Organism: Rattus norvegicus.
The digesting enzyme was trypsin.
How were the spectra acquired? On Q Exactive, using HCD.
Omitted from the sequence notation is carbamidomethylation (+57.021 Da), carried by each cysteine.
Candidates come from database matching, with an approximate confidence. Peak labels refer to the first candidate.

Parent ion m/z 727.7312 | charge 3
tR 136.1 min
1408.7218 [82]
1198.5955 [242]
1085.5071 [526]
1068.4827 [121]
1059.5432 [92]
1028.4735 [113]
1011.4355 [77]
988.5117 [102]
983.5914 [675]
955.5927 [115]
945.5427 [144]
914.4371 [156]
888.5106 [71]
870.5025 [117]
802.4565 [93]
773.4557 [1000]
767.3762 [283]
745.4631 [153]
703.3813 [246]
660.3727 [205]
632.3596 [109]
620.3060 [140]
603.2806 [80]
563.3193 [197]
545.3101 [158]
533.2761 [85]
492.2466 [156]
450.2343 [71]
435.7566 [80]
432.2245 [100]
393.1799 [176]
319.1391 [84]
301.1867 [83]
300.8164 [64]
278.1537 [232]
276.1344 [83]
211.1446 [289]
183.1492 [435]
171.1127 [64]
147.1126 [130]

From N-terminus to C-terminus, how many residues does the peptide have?
Length: 20 residues.

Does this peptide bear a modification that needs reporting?
No, there is none to report.

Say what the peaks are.
147.1126 y1 +K | 278.1537 y2 +M | 393.1799 y3 +D | 492.2466 y4 +V | 620.3060 y5 +Q | 767.3762 y6 +F | 914.4371 y7 +F | 1028.4735 y8 +N | 1085.5071 y9 +G | 1198.5955 y10 +I | 1408.7218 y12 +PI | 211.1446 b2 +LP | 563.3193 b6 | 660.3727 b7 +P | 773.4557 b8 +L | 870.5025 b9 +P | 983.5914 b10 +I | 603.2806 y5-NH3 | 1068.4827 y9-NH3 | 545.3101 b6-H2O | 183.1492 a2 | 745.4631 a8 | 955.5927 a10 | 171.1127 internal IG | 276.1344 internal FQ | 319.1391 internal GNF | 432.2245 internal IGNF | 450.2343 internal PPGPT

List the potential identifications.
1. LPPGPTPLPIIGNFFQVDMK (confidence 98%)

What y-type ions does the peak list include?
y1, y2, y3, y4, y5, y6, y7, y8, y9, y10 and y12.